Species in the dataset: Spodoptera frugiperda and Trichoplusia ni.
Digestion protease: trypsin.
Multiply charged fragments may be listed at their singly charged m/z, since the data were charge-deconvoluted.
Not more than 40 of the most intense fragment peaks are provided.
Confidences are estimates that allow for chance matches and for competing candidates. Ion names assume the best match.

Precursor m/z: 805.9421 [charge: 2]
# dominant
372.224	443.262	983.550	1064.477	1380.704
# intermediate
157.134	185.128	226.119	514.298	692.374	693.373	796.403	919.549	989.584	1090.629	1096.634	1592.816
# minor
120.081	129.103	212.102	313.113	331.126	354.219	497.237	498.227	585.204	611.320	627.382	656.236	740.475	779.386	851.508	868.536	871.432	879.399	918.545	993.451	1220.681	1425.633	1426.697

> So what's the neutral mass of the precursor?
Mass (neutral) 1609.870 Da, computed as (m/z − 1.00728) × 2.

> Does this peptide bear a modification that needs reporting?
No, none.

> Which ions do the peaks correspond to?
y3 = 372.224; y4 = 443.262; y5 = 514.298; y6 = 627.382; y7 = 740.475; y8 = 868.536; y9 = 983.550; y10 = 1096.634; b2 = 185.128; y1-H2O = 129.103; y8-NH3 = 851.508; b5-H2O = 497.237; a2 = 157.134; internal PQ = 226.119; internal DNT-H2O = 313.113; internal DNT = 331.126

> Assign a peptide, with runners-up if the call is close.
LADNTIDQLLAAPQK (confidence 99%)

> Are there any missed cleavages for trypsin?
The peptide contains none.

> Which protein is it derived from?
SFRICE_017548 (SFRICE_017548, A0A2H1W972, Spodoptera frugiperda), residues 337 to 351; the same sequence is also encoded elsewhere (other genes: 2).

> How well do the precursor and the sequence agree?
Since the calculated m/z is 805.9410, the error works out to +1.3 ppm.